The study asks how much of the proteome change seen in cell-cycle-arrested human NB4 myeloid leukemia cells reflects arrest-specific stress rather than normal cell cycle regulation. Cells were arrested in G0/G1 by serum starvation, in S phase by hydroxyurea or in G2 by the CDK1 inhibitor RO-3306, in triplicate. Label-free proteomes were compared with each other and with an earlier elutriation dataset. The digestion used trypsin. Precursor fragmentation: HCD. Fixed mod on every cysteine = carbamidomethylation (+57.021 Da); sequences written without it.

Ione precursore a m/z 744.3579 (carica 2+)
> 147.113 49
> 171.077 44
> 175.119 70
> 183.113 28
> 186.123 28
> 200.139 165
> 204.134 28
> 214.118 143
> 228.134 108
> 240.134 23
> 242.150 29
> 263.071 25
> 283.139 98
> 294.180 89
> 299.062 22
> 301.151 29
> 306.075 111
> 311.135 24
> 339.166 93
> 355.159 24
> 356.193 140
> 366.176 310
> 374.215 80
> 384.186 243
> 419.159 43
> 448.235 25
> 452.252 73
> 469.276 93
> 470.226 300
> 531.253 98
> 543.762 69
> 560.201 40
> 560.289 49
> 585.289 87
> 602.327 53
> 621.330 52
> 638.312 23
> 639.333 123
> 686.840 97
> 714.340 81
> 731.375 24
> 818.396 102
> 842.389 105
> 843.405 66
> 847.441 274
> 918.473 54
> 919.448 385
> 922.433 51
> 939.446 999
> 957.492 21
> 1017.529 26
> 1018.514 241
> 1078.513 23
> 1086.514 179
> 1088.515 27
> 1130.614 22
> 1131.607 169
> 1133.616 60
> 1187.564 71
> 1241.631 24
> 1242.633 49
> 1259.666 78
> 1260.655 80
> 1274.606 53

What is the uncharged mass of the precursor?
Taking the proton mass 1.00728 off the m/z and then multiplying by 2 gives 1486.701 Da.

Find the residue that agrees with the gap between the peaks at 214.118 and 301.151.
The spacing comes out at 87.033. That corresponds to serine (S), residue mass 87.032.

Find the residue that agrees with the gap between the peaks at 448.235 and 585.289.
The residue mass of histidine (H) is 137.059, which matches the gap of 137.054.

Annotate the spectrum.
y1 +R: 175.119
y3 +CL: 448.235
y4 +H: 585.289
y5 +E: 714.340
y7 +GA: 842.389
y8 +P: 939.446
y8^2+: 470.226
y9 +F: 1086.514
y9^2+: 543.762
y10 +T: 1187.564
y11 +S: 1274.606
b2 +[Carbamyl]-GL: 214.118
b3 +S: 301.151
y8-NH3: 922.433
b3-H2O: 283.139
b4-H2O: 384.186
b5-H2O: 531.253
a2: 186.123
int. PGAE: 355.159

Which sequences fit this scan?
[Carbamyl]-GLSTFPGAEHCLR
Assignment confidence: 0.99

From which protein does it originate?
28S rRNA (cytosine-C(5))-methyltransferase (NSUN5, Q96P11), residues 394 to 406; it is shared, with other genes numbering 2.

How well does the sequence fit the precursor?
Computed m/z 744.3566, giving +1.7 ppm error.

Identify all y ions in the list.
y1, y3, y4, y5, y7, y8, y9, y10 and y11.